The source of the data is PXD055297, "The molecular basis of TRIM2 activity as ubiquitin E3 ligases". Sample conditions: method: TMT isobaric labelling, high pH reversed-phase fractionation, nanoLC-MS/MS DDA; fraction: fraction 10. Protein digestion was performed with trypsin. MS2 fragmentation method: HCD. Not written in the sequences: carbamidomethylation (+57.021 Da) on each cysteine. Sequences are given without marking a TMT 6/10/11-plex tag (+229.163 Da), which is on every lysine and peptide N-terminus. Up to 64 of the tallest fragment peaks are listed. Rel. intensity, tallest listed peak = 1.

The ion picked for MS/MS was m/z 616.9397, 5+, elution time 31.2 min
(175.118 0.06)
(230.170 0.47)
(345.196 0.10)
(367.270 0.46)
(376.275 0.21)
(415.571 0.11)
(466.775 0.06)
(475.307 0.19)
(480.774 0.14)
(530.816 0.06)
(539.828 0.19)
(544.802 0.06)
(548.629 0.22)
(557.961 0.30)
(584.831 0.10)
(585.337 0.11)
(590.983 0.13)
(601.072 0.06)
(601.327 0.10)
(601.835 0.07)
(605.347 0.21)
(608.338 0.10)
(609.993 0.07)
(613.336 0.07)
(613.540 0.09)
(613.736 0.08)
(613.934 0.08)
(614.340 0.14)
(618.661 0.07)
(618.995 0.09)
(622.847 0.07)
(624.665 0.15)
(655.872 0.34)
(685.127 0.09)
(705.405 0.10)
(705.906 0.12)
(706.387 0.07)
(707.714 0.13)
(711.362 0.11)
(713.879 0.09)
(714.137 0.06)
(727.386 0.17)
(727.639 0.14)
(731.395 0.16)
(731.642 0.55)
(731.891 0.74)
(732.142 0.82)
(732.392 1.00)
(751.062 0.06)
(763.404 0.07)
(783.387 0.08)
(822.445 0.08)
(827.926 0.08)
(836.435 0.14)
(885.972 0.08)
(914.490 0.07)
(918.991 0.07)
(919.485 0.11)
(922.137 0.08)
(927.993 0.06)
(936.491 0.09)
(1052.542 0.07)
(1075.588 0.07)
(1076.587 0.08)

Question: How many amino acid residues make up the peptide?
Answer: Residue count: 18.

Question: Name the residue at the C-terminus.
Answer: Lysine [K].

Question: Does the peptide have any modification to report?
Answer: No, nothing to report.

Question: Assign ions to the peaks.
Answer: y1 = 376.275 | y2 2+ = 367.270 | y4 2+ = 475.307 | y5 2+ = 539.828 | y6 2+ = 605.347 | y7 2+ = 655.872 | y8 2+ = 705.405 | y12 2+ = 918.991 | y14 3+ = 707.714 | b1 = 345.196 | b4 2+ = 480.774 | b5 2+ = 544.802 | b6 2+ = 622.847 | b6 3+ = 415.571 | b10 2+ = 836.435 | b10 3+ = 557.961 | b11 2+ = 885.972 | b11 3+ = 590.983 | b12 2+ = 936.491 | b12 3+ = 624.665 | b14 3+ = 711.362 | b16 3+ = 783.387 | b6-NH3 2+ = 614.340 | b8-NH3 2+ = 706.387 | b9-NH3 2+ = 763.404 | b10-NH3 2+ = 827.926 | precursor-H2O 5+ = 613.336 | intact tag = 230.170 | precursor-H2O 5+ isotope = 613.540 | precursor-H2O 5+ 2nd isotope = 613.736 | precursor-H2O 5+ 3rd isotope = 613.934 | y8 2+ isotope = 705.906 | y12 2+ isotope = 919.485

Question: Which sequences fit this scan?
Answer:
1. DKEEQRPSNEVTMETDKK [99%]

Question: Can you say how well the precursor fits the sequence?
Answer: theoretical_mz=616.9399; error=-0.3 ppm.

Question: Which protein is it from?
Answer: Protein FAM114A2 (Fam114a2, Q8VE88, Mus musculus), residues 213 to 230.

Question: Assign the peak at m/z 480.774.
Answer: m/z 480.774 is labelled b4 2+, which refers to the first 4 residues (DKEE), charge 2+.

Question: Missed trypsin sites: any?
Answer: It contains 2, located after K2 and K17.